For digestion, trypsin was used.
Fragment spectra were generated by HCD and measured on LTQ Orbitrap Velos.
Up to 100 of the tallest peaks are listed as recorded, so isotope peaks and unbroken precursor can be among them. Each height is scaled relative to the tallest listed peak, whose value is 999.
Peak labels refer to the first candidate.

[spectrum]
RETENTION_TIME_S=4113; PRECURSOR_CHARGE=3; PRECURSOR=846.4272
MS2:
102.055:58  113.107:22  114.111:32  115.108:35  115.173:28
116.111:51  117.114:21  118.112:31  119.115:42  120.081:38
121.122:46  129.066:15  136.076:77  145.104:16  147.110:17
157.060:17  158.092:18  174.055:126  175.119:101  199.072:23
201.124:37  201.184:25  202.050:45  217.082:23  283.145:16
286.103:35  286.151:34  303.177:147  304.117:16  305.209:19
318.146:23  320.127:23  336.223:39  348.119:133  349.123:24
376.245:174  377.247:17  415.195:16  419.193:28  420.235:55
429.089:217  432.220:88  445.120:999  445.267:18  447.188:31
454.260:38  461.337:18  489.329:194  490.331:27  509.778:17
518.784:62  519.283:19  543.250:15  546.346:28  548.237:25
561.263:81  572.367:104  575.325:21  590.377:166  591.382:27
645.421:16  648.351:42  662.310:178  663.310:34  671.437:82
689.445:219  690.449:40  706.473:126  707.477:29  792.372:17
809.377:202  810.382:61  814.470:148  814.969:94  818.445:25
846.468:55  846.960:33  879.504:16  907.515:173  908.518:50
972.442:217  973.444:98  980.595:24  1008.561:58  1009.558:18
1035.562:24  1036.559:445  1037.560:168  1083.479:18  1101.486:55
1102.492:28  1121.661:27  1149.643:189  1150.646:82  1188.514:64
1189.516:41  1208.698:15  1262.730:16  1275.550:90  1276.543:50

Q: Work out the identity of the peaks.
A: y(1) = 175.12, y(2) = 303.18, y(3) = 432.22, y(4) = 561.26, y(5) = 662.31, y(6) = 809.38, y(7) = 972.44, y(8) = 1101.49, y(9) = 1188.51, y(10) = 1275.55, b(1) = 376.25, b(2) = 489.33, b(3) = 590.38, b(4) = 689.45, b(5) = 907.52, b(6) = 1036.56, b(7) = 1149.64, b(8) = 1262.73, y(1)-NH3 = 158.09, y(2)-NH3 = 286.15, y(3)-NH3 = 415.20, y(4)-H2O = 543.25, y(8)-H2O = 1083.48, b(3)-H2O = 572.37, b(4)-H2O = 671.44, a(2) = 461.34, a(6) = 1008.56, a(7) = 1121.66, int(SE-H2O) = 199.07, int(TV) = 201.12, int(SE) = 217.08, int(SSE-H2O) = 286.10, int(SSE) = 304.12, int(VW[Dioxidation]) = 318.15, int(W[Dioxidation]E-CO) = 320.13, int(W[Dioxidation]E) = 348.12, int(TVW[Dioxidation]) = 419.19, int(VW[Dioxidation]E) = 447.19, int(TVW[Dioxidation]E) = 548.24, imm E = 102.06, imm Y = 136.08, cleaved tag = 305.21, reporter ion = 113.11, reporter ion = 114.11, reporter ion = 115.11, reporter ion = 116.11, reporter ion = 117.11, reporter ion = 118.11, reporter ion = 119.12, reporter ion = 121.12, int(W[Dioxidation]E) isotope = 349.12, b(1) isotope = 377.25, b(2) isotope = 490.33, b(3) isotope = 591.38, y(5) isotope = 663.31, b(4) isotope = 690.45, y(6) isotope = 810.38, b(5) isotope = 908.52, y(7) isotope = 973.44, a(6) isotope = 1009.56, b(6) isotope = 1037.56, y(8) isotope = 1102.49, b(7) isotope = 1150.65, y(9) isotope = 1189.52, y(10) isotope = 1276.54

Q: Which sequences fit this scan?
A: [iTRAQ8plex]-ALTVW[Dioxidation]ELISSEYFTEEQR
Match probability: 0.90
Competing matches: none close

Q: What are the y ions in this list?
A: y1, y2, y3, y4, y5, y6, y7, y8, y9 and y10.

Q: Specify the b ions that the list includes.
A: b1, b2, b3, b4, b5, b6, b7 and b8.

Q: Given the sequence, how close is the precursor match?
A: The error is -1.7 ppm, given a calculated m/z of 846.4286.